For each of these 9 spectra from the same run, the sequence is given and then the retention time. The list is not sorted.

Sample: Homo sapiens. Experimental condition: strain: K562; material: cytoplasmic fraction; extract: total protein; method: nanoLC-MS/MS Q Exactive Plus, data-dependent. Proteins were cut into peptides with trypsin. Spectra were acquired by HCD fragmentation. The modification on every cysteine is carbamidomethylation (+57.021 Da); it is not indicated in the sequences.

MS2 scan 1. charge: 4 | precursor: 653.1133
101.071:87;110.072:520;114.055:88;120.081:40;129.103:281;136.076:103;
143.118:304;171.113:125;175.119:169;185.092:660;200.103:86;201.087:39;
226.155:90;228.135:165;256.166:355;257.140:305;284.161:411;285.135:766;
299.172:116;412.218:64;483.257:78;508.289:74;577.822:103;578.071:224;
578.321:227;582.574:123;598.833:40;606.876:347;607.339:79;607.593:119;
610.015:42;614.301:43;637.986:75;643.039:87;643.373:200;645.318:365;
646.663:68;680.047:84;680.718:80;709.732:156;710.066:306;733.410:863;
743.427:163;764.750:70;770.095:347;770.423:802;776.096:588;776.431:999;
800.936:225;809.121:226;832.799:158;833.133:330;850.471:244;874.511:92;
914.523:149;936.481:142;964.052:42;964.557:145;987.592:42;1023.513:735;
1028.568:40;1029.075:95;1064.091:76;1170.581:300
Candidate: (ac)-AAVQAAEVKVDGSEPKLSKNELKR
Probability: 0.99
Peaks accounted for:
101.071:87 <immonium Q>;110.072:520 <unknown>;114.055:88 <b1>;120.081:40 <unknown>;129.103:281 <unknown>;136.076:103 <unknown>;
143.118:304 <unknown>;171.113:125 <unknown>;175.119:169 <y1>;185.092:660 <b2>;200.103:86 <unknown>;201.087:39 <unknown>;
226.155:90 <unknown>;228.135:165 <unknown>;256.166:355 <a3>;257.140:305 <unknown>;284.161:411 <b3>;285.135:766 <unknown>;
299.172:116 <int AVQ>;412.218:64 <b4>;483.257:78 <b5>;508.289:74 <unknown>;577.822:103 <unknown>;578.071:224 <unknown>;
578.321:227 <unknown>;582.574:123 <unknown>;598.833:40 <unknown>;606.876:347 <y10++>;607.339:79 <unknown>;607.593:119 <unknown>;
610.015:42 <y16+++>;614.301:43 <unknown>;637.986:75 <unknown>;643.039:87 <y17+++>;643.373:200 <y17+++ isotope>;645.318:365 <unknown>;
646.663:68 <unknown>;680.047:84 <unknown>;680.718:80 <unknown>;709.732:156 <y19+++>;710.066:306 <y19+++ isotope>;733.410:863 <y20+++>;
743.427:163 <y13++>;764.750:70 <unknown>;770.095:347 <unknown>;770.423:802 <unknown>;776.096:588 <y21+++>;776.431:999 <y21+++ isotope>;
800.936:225 <y14++>;809.121:226 <y22+++>;832.799:158 <y23+++>;833.133:330 <y23+++ isotope>;850.471:244 <y15++>;874.511:92 <y7>;
914.523:149 <y16++>;936.481:142 <unknown>;964.052:42 <y17++>;964.557:145 <unknown>;987.592:42 <y8>;1023.513:735 <unknown>;
1028.568:40 <y18++>;1029.075:95 <y18++ isotope>;1064.091:76 <y19++>;1170.581:300 <unknown>
Elution time: 65.9 minutes

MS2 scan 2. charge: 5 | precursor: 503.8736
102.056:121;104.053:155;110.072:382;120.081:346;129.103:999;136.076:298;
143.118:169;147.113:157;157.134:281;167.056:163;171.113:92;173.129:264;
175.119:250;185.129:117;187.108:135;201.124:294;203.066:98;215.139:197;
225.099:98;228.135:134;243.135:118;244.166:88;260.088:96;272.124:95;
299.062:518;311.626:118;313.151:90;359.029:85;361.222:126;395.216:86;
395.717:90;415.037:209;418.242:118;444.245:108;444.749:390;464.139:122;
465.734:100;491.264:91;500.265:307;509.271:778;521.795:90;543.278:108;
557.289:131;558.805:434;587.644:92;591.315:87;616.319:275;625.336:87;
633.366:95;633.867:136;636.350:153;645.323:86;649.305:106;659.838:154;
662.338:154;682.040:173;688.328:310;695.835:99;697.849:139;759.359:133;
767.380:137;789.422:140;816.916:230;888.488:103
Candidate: LSDGVAVLKVGGTSDVEVNEKKDR
Probability: 0.99
Peaks accounted for:
102.056:121 <immonium E>;104.053:155 <unknown>;110.072:382 <unknown>;120.081:346 <unknown>;129.103:999 <unknown>;136.076:298 <unknown>;
143.118:169 <unknown>;147.113:157 <unknown>;157.134:281 <unknown>;167.056:163 <unknown>;171.113:92 <unknown>;173.129:264 <a2>;
175.119:250 <y1>;185.129:117 <unknown>;187.108:135 <unknown>;201.124:294 <b2>;203.066:98 <unknown>;215.139:197 <unknown>;
225.099:98 <unknown>;228.135:134 <int GVA>;243.135:118 <unknown>;244.166:88 <unknown>;260.088:96 <int SDG>;272.124:95 <int DGV>;
299.062:518 <unknown>;311.626:118 <unknown>;313.151:90 <unknown>;359.029:85 <unknown>;361.222:126 <unknown>;395.216:86 <y6++>;
395.717:90 <unknown>;415.037:209 <unknown>;418.242:118 <y3>;444.245:108 <unknown>;444.749:390 <y7++>;464.139:122 <unknown>;
465.734:100 <unknown>;491.264:91 <unknown>;500.265:307 <unknown>;509.271:778 <y8++>;521.795:90 <unknown>;543.278:108 <b6>;
557.289:131 <unknown>;558.805:434 <y9++>;587.644:92 <y16+++>;591.315:87 <unknown>;616.319:275 <y10++>;625.336:87 <y17+++>;
633.366:95 <unknown>;633.867:136 <unknown>;636.350:153 <unknown>;645.323:86 <unknown>;649.305:106 <unknown>;659.838:154 <y11++>;
662.338:154 <unknown>;682.040:173 <y19+++>;688.328:310 <unknown>;695.835:99 <unknown>;697.849:139 <unknown>;759.359:133 <unknown>;
767.380:137 <y14++>;789.422:140 <y6>;816.916:230 <y15++>;888.488:103 <y7>
Elution time: 62.7 minutes

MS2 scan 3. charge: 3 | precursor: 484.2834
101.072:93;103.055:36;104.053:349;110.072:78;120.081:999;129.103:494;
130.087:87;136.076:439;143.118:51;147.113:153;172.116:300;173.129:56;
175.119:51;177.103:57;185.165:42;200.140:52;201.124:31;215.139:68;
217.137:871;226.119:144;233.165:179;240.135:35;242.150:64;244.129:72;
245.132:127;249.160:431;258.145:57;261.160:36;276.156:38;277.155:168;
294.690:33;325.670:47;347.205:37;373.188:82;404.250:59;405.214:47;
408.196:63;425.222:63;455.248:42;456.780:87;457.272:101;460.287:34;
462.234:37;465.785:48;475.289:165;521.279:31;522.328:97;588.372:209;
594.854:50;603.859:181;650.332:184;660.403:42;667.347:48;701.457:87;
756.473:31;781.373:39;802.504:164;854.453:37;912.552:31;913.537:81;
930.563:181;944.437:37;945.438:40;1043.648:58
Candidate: MIYLQTLLAKEK
Probability: 0.99
Peaks accounted for:
101.072:93 <immonium Q>;103.055:36 <unknown>;104.053:349 <immonium M>;110.072:78 <unknown>;120.081:999 <unknown>;129.103:494 <y1-H2O>;
130.087:87 <y1-NH3>;136.076:439 <immonium Y>;143.118:51 <unknown>;147.113:153 <y1>;172.116:300 <unknown>;173.129:56 <unknown>;
175.119:51 <unknown>;177.103:57 <unknown>;185.165:42 <unknown>;200.140:52 <int AK>;201.124:31 <unknown>;215.139:68 <int TL>;
217.137:871 <a2>;226.119:144 <unknown>;233.165:179 <unknown>;240.135:35 <unknown>;242.150:64 <int LQ>;244.129:72 <unknown>;
245.132:127 <b2>;249.160:431 <int IY-CO>;258.145:57 <y2-H2O>;261.160:36 <unknown>;276.156:38 <y2>;277.155:168 <int IY>;
294.690:33 <y5++>;325.670:47 <unknown>;347.205:37 <unknown>;373.188:82 <unknown>;404.250:59 <y3>;405.214:47 <int YLQ>;
408.196:63 <b3>;425.222:63 <unknown>;455.248:42 <unknown>;456.780:87 <y8-H2O++>;457.272:101 <unknown>;460.287:34 <unknown>;
462.234:37 <unknown>;465.785:48 <y8++>;475.289:165 <y4>;521.279:31 <b4>;522.328:97 <y9++>;588.372:209 <y5>;
594.854:50 <y10-H2O++>;603.859:181 <y10++>;650.332:184 <unknown>;660.403:42 <y11++>;667.347:48 <unknown>;701.457:87 <y6>;
756.473:31 <unknown>;781.373:39 <unknown>;802.504:164 <y7>;854.453:37 <unknown>;912.552:31 <y8-H2O>;913.537:81 <y8-NH3>;
930.563:181 <y8>;944.437:37 <unknown>;945.438:40 <unknown>;1043.648:58 <y9>
Further peaks fit a co-eluting peptide: FLDKYMPQFMK [z=3] - 261.160 [b2] | 425.222 [y3] | 650.332 [y5] | 667.347 [b5] | 781.373 [y6] | 944.437 [y7]
Elution time: 120.0 minutes

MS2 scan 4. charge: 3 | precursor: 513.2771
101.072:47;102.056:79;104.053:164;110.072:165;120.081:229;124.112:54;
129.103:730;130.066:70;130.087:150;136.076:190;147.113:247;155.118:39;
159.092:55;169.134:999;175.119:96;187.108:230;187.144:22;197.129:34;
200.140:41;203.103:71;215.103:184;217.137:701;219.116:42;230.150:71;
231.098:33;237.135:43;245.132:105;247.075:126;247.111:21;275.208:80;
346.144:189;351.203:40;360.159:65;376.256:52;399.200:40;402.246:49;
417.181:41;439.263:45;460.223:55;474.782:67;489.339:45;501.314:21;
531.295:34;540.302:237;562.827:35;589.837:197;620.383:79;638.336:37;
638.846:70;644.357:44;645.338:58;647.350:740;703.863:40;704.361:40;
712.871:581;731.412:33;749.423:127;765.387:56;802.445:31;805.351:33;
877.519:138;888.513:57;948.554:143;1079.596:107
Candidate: LMDVMAKEMLTKK
Probability: 0.99
Peaks accounted for:
101.072:47 <unknown>;102.056:79 <immonium E>;104.053:164 <immonium M>;110.072:165 <unknown>;120.081:229 <unknown>;124.112:54 <unknown>;
129.103:730 <y1-H2O>;130.066:70 <unknown>;130.087:150 <y1-NH3>;136.076:190 <unknown>;147.113:247 <y1>;155.118:39 <unknown>;
159.092:55 <unknown>;169.134:999 <unknown>;175.119:96 <unknown>;187.108:230 <int DV-CO>;187.144:22 <unknown>;197.129:34 <unknown>;
200.140:41 <int AK>;203.103:71 <unknown>;215.103:184 <int DV>;217.137:701 <a2>;219.116:42 <unknown>;230.150:71 <int TK>;
231.098:33 <unknown>;237.135:43 <unknown>;245.132:105 <b2>;247.075:126 <int MD>;247.111:21 <unknown>;275.208:80 <y2>;
346.144:189 <int MDV>;351.203:40 <unknown>;360.159:65 <b3>;376.256:52 <y3>;399.200:40 <unknown>;402.246:49 <unknown>;
417.181:41 <int DVMA>;439.263:45 <y7++>;460.223:55 <int MAKE>;474.782:67 <y8++>;489.339:45 <y4>;501.314:21 <unknown>;
531.295:34 <y9-H2O++>;540.302:237 <y9++>;562.827:35 <unknown>;589.837:197 <y10++>;620.383:79 <y5>;638.336:37 <unknown>;
638.846:70 <unknown>;644.357:44 <unknown>;645.338:58 <unknown>;647.350:740 <y11++>;703.863:40 <y12-H2O++>;704.361:40 <y12-NH3++>;
712.871:581 <y12++>;731.412:33 <y6-H2O>;749.423:127 <y6>;765.387:56 <unknown>;802.445:31 <unknown>;805.351:33 <unknown>;
877.519:138 <y7>;888.513:57 <unknown>;948.554:143 <y8>;1079.596:107 <y9>
Elution time: 76.8 minutes

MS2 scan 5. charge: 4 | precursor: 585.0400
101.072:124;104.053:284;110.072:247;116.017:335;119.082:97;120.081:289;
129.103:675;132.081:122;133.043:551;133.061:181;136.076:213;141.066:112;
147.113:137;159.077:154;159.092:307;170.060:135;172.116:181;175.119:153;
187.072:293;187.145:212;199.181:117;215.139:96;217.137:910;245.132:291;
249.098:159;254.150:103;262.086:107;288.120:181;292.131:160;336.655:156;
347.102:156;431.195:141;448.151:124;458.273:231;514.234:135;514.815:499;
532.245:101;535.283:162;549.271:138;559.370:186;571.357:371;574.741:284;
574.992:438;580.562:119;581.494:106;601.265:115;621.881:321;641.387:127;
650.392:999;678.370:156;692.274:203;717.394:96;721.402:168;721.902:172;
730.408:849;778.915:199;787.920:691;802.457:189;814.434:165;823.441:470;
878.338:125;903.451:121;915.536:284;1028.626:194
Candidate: MLGETCADCGTILLQDKQRK
Probability: 0.99
Peaks accounted for:
101.072:124 <immonium Q>;104.053:284 <immonium M>;110.072:247 <unknown>;116.017:335 <unknown>;119.082:97 <unknown>;120.081:289 <unknown>;
129.103:675 <y1-H2O>;132.081:122 <unknown>;133.043:551 <immonium C(cam)>;133.061:181 <unknown>;136.076:213 <unknown>;141.066:112 <int GT-H2O>;
147.113:137 <y1>;159.077:154 <int GT>;159.092:307 <unknown>;170.060:135 <unknown>;172.116:181 <unknown>;175.119:153 <unknown>;
187.072:293 <int GE>;187.145:212 <int TI-CO>;199.181:117 <unknown>;215.139:96 <int TI>;217.137:910 <a2>;245.132:291 <b2>;
249.098:159 <unknown>;254.150:103 <unknown>;262.086:107 <int TC>;288.120:181 <int GET>;292.131:160 <unknown>;336.655:156 <unknown>;
347.102:156 <int CAD>;431.195:141 <b4>;448.151:124 <int GETC>;458.273:231 <y7++>;514.234:135 <b5-H2O>;514.815:499 <y8++>;
532.245:101 <b5>;535.283:162 <unknown>;549.271:138 <unknown>;559.370:186 <y4>;571.357:371 <y9++>;574.741:284 <unknown>;
574.992:438 <unknown>;580.562:119 <unknown>;581.494:106 <unknown>;601.265:115 <unknown>;621.881:321 <y10++>;641.387:127 <y11-H2O++>;
650.392:999 <y11++>;678.370:156 <unknown>;692.274:203 <b6>;717.394:96 <unknown>;721.402:168 <y12-H2O++>;721.902:172 <y12-NH3++>;
730.408:849 <y12++>;778.915:199 <y13-H2O++>;787.920:691 <y13++>;802.457:189 <y6>;814.434:165 <y14-H2O++>;823.441:470 <y14++>;
878.338:125 <b8>;903.451:121 <y15++>;915.536:284 <y7>;1028.626:194 <y8>
Elution time: 67.6 minutes

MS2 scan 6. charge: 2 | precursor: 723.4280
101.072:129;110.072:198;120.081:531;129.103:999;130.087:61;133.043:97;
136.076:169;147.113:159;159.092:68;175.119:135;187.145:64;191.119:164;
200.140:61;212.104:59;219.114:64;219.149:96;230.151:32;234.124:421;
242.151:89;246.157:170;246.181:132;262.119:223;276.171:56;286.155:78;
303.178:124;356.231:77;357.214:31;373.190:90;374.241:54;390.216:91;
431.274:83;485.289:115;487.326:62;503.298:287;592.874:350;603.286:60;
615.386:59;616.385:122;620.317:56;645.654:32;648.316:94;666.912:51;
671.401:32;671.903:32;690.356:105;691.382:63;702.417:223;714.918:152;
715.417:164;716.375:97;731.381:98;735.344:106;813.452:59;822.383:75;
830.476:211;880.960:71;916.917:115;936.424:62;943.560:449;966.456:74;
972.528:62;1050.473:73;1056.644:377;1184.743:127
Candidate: NFKLLQSQLQVK
Probability: 0.99
Peaks accounted for:
101.072:129 <immonium Q>;110.072:198 <unknown>;120.081:531 <immonium F>;129.103:999 <y1-H2O>;130.087:61 <y1-NH3>;133.043:97 <unknown>;
136.076:169 <unknown>;147.113:159 <y1>;159.092:68 <unknown>;175.119:135 <unknown>;187.145:64 <unknown>;191.119:164 <unknown>;
200.140:61 <unknown>;212.104:59 <unknown>;219.114:64 <unknown>;219.149:96 <unknown>;230.151:32 <unknown>;234.124:421 <a2>;
242.151:89 <int LQ>;246.157:170 <unknown>;246.181:132 <y2>;262.119:223 <b2>;276.171:56 <int FK>;286.155:78 <unknown>;
303.178:124 <unknown>;356.231:77 <y3-H2O>;357.214:31 <y3-NH3>;373.190:90 <b3-NH3>;374.241:54 <y3>;390.216:91 <b3>;
431.274:83 <unknown>;485.289:115 <b4-H2O>;487.326:62 <y4>;503.298:287 <b4>;592.874:350 <y10++>;603.286:60 <unknown>;
615.386:59 <y5>;616.385:122 <b5>;620.317:56 <unknown>;645.654:32 <unknown>;648.316:94 <unknown>;666.912:51 <unknown>;
671.401:32 <unknown>;671.903:32 <unknown>;690.356:105 <unknown>;691.382:63 <unknown>;702.417:223 <y6>;714.918:152 <precursor-NH3++>;
715.417:164 <precursor-NH3++ isotope>;716.375:97 <unknown>;731.381:98 <unknown>;735.344:106 <unknown>;813.452:59 <unknown>;822.383:75 <unknown>;
830.476:211 <y7>;880.960:71 <unknown>;916.917:115 <unknown>;936.424:62 <unknown>;943.560:449 <y8>;966.456:74 <unknown>;
972.528:62 <unknown>;1050.473:73 <unknown>;1056.644:377 <y9>;1184.743:127 <y10>
Elution time: 88.9 minutes

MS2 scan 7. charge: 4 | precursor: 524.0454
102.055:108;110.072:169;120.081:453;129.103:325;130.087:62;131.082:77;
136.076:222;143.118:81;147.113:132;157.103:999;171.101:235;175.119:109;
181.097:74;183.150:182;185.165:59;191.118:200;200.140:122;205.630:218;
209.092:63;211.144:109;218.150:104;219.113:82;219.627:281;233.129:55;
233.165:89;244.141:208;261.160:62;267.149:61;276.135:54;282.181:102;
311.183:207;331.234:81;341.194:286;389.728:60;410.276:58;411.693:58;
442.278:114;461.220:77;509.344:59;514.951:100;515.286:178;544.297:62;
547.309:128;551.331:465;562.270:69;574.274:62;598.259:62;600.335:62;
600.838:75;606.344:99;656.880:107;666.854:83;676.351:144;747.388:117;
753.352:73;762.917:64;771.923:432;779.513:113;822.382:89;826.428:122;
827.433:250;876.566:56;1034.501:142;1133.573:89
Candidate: RSPPIPLAKVDATAETDLAK
Probability: 0.99
Peaks accounted for:
102.055:108 <immonium E>;110.072:169 <unknown>;120.081:453 <unknown>;129.103:325 <y1-H2O>;130.087:62 <y1-NH3>;131.082:77 <unknown>;
136.076:222 <unknown>;143.118:81 <unknown>;147.113:132 <y1>;157.103:999 <unknown>;171.101:235 <b3++>;175.119:109 <unknown>;
181.097:74 <unknown>;183.150:182 <unknown>;185.165:59 <unknown>;191.118:200 <unknown>;200.140:122 <y2-H2O>;205.630:218 <unknown>;
209.092:63 <unknown>;211.144:109 <unknown>;218.150:104 <y2>;219.113:82 <unknown>;219.627:281 <b4++>;233.129:55 <unknown>;
233.165:89 <unknown>;244.141:208 <b2>;261.160:62 <unknown>;267.149:61 <unknown>;276.135:54 <unknown>;282.181:102 <int PLA>;
311.183:207 <unknown>;331.234:81 <y3>;341.194:286 <b3>;389.728:60 <unknown>;410.276:58 <int PLAK>;411.693:58 <unknown>;
442.278:114 <unknown>;461.220:77 <unknown>;509.344:59 <int PLAKV>;514.951:100 <y15+++>;515.286:178 <y15+++ isotope>;544.297:62 <unknown>;
547.309:128 <y5>;551.331:465 <b5>;562.270:69 <unknown>;574.274:62 <unknown>;598.259:62 <unknown>;600.335:62 <unknown>;
600.838:75 <unknown>;606.344:99 <unknown>;656.880:107 <unknown>;666.854:83 <y13++>;676.351:144 <y6>;747.388:117 <y7>;
753.352:73 <unknown>;762.917:64 <y15-H2O++>;771.923:432 <y15++>;779.513:113 <unknown>;822.382:89 <unknown>;826.428:122 <unknown>;
827.433:250 <unknown>;876.566:56 <unknown>;1034.501:142 <y10>;1133.573:89 <y11>
Elution time: 84.9 minutes

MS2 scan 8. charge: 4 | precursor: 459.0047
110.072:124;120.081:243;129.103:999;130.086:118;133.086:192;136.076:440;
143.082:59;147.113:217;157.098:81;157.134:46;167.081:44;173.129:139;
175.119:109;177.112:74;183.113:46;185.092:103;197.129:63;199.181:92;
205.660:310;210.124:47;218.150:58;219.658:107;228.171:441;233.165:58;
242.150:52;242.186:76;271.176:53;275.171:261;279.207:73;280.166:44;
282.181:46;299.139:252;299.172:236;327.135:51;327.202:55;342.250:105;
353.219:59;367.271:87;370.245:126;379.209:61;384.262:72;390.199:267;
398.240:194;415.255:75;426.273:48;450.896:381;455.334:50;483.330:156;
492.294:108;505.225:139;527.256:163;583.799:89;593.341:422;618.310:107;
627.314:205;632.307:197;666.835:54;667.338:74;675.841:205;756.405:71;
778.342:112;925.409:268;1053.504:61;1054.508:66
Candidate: IKAAVPSIKFCLDN(deam)GAK
Probability: 0.99
Peaks accounted for:
110.072:124 <unknown>;120.081:243 <immonium F>;129.103:999 <y1-H2O>;130.086:118 <y1-NH3>;133.086:192 <unknown>;136.076:440 <unknown>;
143.082:59 <unknown>;147.113:217 <y1>;157.098:81 <unknown>;157.134:46 <unknown>;167.081:44 <unknown>;173.129:139 <unknown>;
175.119:109 <unknown>;177.112:74 <unknown>;183.113:46 <unknown>;185.092:103 <unknown>;197.129:63 <unknown>;199.181:92 <unknown>;
205.660:310 <unknown>;210.124:47 <unknown>;218.150:58 <y2>;219.658:107 <unknown>;228.171:441 <unknown>;233.165:58 <b5-H2O++>;
242.150:52 <int AAV>;242.186:76 <b2>;271.176:53 <int KAA>;275.171:261 <y3>;279.207:73 <unknown>;280.166:44 <unknown>;
282.181:46 <b6-NH3++>;299.139:252 <unknown>;299.172:236 <unknown>;327.135:51 <unknown>;327.202:55 <unknown>;342.250:105 <unknown>;
353.219:59 <unknown>;367.271:87 <unknown>;370.245:126 <int KAAV>;379.209:61 <unknown>;384.262:72 <b4>;390.199:267 <y4>;
398.240:194 <unknown>;415.255:75 <unknown>;426.273:48 <int PSIK>;450.896:381 <y12+++>;455.334:50 <a5>;483.330:156 <b5>;
492.294:108 <unknown>;505.225:139 <y5>;527.256:163 <y9++>;583.799:89 <y10++>;593.341:422 <unknown>;618.310:107 <y6>;
627.314:205 <y11++>;632.307:197 <unknown>;666.835:54 <y12-H2O++>;667.338:74 <y12-H2O++ isotope>;675.841:205 <y12++>;756.405:71 <unknown>;
778.342:112 <y7>;925.409:268 <y8>;1053.504:61 <y9>;1054.508:66 <y9 isotope>
Elution time: 93.8 minutes

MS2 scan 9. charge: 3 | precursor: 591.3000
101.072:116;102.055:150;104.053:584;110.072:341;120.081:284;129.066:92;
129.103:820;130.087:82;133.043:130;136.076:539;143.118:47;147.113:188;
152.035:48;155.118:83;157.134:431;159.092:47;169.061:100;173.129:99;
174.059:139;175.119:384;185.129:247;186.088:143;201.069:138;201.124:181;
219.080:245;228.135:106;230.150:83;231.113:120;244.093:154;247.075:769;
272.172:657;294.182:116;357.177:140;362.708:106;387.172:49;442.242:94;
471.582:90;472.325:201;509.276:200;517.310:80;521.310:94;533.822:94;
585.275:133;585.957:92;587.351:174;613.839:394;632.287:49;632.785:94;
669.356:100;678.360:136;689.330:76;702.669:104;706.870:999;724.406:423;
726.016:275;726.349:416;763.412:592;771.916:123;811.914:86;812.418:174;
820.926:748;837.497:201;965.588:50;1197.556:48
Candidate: MDLGECTKIHDLALR
Probability: 0.99
Peaks accounted for:
101.072:116 <unknown>;102.055:150 <immonium E>;104.053:584 <immonium M>;110.072:341 <immonium H>;120.081:284 <unknown>;129.066:92 <unknown>;
129.103:820 <unknown>;130.087:82 <unknown>;133.043:130 <immonium C(cam)>;136.076:539 <unknown>;143.118:47 <unknown>;147.113:188 <unknown>;
152.035:48 <unknown>;155.118:83 <unknown>;157.134:431 <int LA-CO>;159.092:47 <unknown>;169.061:100 <unknown>;173.129:99 <unknown>;
174.059:139 <unknown>;175.119:384 <y1>;185.129:247 <int LA>;186.088:143 <unknown>;201.069:138 <unknown>;201.124:181 <unknown>;
219.080:245 <a2>;228.135:106 <unknown>;230.150:83 <int TK>;231.113:120 <unknown>;244.093:154 <unknown>;247.075:769 <b2>;
272.172:657 <unknown>;294.182:116 <y5++>;357.177:140 <unknown>;362.708:106 <y6++>;387.172:49 <unknown>;442.242:94 <unknown>;
471.582:90 <y12+++>;472.325:201 <y4>;509.276:200 <y13+++>;517.310:80 <unknown>;521.310:94 <unknown>;533.822:94 <y9++>;
585.275:133 <unknown>;585.957:92 <unknown>;587.351:174 <y5>;613.839:394 <y10++>;632.287:49 <unknown>;632.785:94 <unknown>;
669.356:100 <y11-H2O++>;678.360:136 <y11++>;689.330:76 <unknown>;702.669:104 <unknown>;706.870:999 <y12++>;724.406:423 <y6>;
726.016:275 <unknown>;726.349:416 <unknown>;763.412:592 <y13++>;771.916:123 <unknown>;811.914:86 <y14-H2O++>;812.418:174 <y14-NH3++>;
820.926:748 <y14++>;837.497:201 <y7>;965.588:50 <y8>;1197.556:48 <unknown>
Elution time: 81.8 minutes